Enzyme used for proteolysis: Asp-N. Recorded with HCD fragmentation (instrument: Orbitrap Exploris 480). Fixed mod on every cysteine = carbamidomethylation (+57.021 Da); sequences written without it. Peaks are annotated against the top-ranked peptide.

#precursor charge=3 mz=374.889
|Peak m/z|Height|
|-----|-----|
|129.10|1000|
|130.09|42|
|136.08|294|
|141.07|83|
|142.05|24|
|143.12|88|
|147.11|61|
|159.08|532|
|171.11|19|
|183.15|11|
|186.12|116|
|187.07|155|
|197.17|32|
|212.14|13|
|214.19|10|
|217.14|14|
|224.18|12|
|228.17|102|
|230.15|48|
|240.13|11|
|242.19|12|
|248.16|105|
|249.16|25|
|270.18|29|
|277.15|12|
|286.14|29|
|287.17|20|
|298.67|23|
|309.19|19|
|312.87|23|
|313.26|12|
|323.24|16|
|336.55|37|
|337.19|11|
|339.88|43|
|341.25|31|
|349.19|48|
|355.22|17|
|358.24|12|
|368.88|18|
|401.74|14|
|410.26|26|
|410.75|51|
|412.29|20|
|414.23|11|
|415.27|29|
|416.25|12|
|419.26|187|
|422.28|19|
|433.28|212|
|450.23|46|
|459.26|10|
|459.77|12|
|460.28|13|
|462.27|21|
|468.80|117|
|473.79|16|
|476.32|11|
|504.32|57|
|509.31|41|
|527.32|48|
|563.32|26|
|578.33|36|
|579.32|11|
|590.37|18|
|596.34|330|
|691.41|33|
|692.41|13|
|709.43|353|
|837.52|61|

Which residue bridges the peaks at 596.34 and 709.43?
They sit 113.09 apart, and that matches leucine or isoleucine (L/I) (residue mass 113.08).

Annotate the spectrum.
147.11 (y(1)), 248.16 (y(2)), 433.28 (y(4)), 217.14 (y(4)²⁺), 596.34 (y(5)), 298.67 (y(5)²⁺), 709.43 (y(6)), 355.22 (y(6)²⁺), 837.52 (y(7)), 419.26 (y(7)²⁺), 468.80 (y(8)²⁺), 312.87 (y(8)³⁺), 504.32 (y(9)²⁺), 336.55 (y(9)³⁺), 187.07 (b(2)), 286.14 (b(3)), 414.23 (b(4)), 527.32 (b(5)), 129.10 (y(1)-H2O), 130.09 (y(1)-NH3), 230.15 (y(2)-H2O), 358.24 (y(3)-H2O), 415.27 (y(4)-H2O), 416.25 (y(4)-NH3), 578.33 (y(5)-H2O), 691.41 (y(6)-H2O), 410.26 (y(7)-H2O²⁺), 410.75 (y(7)-NH3²⁺), 460.28 (y(8)-NH3²⁺), 509.31 (b(5)-H2O), 159.08 (a(2)), 368.88 (prec-H2O³⁺), 143.12 (int AV-CO), 171.11 (int AV), 186.12 (int GK), 214.19 (int KI-CO), 228.17 (int VK), 242.19 (int KI), 249.16 (int IY-CO), 277.15 (int IY), 287.17 (int GKT), 341.25 (int VKI), 349.19 (int YGK), 412.29 (int AVKI), 450.23 (int YGKT), 462.27 (int KIYG), 136.08 (imm(Y))

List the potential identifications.
#1 DAVKIYGKTK - 99%